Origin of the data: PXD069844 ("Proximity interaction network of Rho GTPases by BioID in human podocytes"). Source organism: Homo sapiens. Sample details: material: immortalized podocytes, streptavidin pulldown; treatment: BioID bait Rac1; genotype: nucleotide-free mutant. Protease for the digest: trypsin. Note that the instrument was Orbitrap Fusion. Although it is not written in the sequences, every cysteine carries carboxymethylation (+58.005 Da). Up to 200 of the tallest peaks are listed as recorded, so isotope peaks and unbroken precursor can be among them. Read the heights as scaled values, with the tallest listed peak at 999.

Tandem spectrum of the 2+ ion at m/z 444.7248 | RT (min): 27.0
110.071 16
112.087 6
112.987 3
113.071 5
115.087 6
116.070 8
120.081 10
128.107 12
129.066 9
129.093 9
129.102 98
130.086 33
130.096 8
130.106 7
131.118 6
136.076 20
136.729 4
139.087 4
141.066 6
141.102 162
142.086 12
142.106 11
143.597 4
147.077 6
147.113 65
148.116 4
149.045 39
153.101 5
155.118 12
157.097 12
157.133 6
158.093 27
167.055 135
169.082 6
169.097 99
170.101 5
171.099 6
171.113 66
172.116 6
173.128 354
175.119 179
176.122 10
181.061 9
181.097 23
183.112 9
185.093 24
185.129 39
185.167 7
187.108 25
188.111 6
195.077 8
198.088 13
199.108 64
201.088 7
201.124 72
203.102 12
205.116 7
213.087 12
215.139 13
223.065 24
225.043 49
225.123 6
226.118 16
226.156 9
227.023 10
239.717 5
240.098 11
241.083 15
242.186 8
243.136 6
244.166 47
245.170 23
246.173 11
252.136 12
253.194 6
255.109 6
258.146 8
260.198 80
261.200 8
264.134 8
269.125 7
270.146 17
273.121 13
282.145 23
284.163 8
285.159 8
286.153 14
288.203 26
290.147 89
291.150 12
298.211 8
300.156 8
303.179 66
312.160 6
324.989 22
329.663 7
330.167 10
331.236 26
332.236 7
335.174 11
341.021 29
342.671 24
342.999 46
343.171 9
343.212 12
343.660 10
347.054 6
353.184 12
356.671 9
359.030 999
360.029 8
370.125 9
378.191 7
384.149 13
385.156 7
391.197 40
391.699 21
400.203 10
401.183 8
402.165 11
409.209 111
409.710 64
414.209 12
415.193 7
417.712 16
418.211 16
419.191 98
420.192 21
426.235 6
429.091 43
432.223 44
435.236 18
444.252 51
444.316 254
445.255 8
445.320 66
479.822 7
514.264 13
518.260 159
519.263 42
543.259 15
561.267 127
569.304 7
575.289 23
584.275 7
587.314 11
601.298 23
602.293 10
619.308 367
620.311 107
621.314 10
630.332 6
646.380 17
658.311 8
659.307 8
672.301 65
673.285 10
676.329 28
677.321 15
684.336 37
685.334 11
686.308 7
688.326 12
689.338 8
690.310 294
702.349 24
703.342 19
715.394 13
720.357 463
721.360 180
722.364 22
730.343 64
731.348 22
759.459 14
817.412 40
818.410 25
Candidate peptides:
- APTTVEDR (0.99)
Mods: none | Calculated monoisotopic mass: 887.4349 Da | Mass error: +0.2 ppm | Matched intensity: 35% | Protein match: Golgi reassembly-stacking protein 2 (GORASP2, Q9H8Y8)
Peak identities: {"112.087": "imm. R-NH3", "141.102": "a2", "142.106": "a2 isotope", "158.093": "y1-NH3", "169.097": "b2", "170.101": "b2 isotope", "175.119": "y1", "176.122": "y1 isotope", "252.136": "b3-H2O", "270.146": "b3", "273.121": "y2-NH3", "282.145": "internal-PTT-H2O", "290.147": "y2", "291.150": "y2 isotope", "300.156": "internal-PTT", "312.160": "internal-TVE-H2O", "330.167": "internal-TVE", "353.184": "b4-H2O", "400.203": "y7-H2O++", "401.183": "y3-H2O", "402.165": "y3-NH3", "409.209": "y7++", "409.710": "y7++ isotope", "419.191": "y3", "420.192": "y3 isotope", "518.260": "y4", "519.263": "y4 isotope", "601.298": "y5-H2O", "619.308": "y5", "620.311": "y5 isotope", "621.314": "y5 2nd isotope", "702.349": "y6-H2O", "720.357": "y6", "721.360": "y6 isotope", "722.364": "y6 2nd isotope", "817.412": "y7", "818.410": "y7 isotope"}